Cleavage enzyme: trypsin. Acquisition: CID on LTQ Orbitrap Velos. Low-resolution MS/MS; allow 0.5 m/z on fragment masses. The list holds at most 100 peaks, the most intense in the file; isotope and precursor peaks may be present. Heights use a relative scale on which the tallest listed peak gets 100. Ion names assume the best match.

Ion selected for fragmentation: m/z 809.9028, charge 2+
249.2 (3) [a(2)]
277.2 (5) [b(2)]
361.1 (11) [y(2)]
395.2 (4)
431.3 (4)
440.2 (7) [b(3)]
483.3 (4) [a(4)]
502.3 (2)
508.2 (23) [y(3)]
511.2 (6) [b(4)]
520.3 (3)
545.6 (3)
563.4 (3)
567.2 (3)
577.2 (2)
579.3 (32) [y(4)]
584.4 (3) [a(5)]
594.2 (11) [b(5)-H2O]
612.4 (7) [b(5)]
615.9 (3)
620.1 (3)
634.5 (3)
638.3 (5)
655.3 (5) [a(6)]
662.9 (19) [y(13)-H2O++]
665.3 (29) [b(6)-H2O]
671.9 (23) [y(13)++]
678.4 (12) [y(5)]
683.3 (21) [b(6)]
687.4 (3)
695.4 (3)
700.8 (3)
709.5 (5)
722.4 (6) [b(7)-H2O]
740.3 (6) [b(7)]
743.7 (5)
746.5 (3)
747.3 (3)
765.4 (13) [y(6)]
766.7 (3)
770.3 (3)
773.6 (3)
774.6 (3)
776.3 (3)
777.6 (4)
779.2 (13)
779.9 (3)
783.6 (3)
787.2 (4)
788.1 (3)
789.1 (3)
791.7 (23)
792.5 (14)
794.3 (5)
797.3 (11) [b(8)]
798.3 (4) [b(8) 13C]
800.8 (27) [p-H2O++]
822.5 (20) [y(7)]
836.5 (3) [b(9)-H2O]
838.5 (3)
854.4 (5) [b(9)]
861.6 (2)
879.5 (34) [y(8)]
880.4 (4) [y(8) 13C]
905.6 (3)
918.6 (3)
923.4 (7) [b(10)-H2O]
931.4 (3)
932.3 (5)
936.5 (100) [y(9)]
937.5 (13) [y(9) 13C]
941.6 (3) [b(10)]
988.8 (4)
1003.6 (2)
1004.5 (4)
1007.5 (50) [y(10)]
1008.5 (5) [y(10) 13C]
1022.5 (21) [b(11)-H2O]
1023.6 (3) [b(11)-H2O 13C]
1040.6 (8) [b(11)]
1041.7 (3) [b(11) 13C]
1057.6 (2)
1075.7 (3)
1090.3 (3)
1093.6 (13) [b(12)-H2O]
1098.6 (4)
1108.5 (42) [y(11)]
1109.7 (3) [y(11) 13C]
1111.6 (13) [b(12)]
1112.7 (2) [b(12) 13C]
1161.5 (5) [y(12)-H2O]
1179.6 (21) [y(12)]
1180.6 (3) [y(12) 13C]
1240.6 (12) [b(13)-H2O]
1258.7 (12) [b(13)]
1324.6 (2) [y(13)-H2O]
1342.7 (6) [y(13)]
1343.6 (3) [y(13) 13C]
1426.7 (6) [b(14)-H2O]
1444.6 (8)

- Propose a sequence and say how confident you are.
  YLYATAGGGSVAFWR
Estimated confidence: 0.99

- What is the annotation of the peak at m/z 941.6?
  Peak m/z 941.6 -> b(10): the first 10 residues (YLYATAGGGS), charge 1+.

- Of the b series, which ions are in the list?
  b2, b3, b4, b5, b6, b7, b8, b9, b10, b11, b12 and b13.

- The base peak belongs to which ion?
  The m/z 936.5 peak is y(9), meaning the last 9 residues (GGGSVAFWR), charge 1+.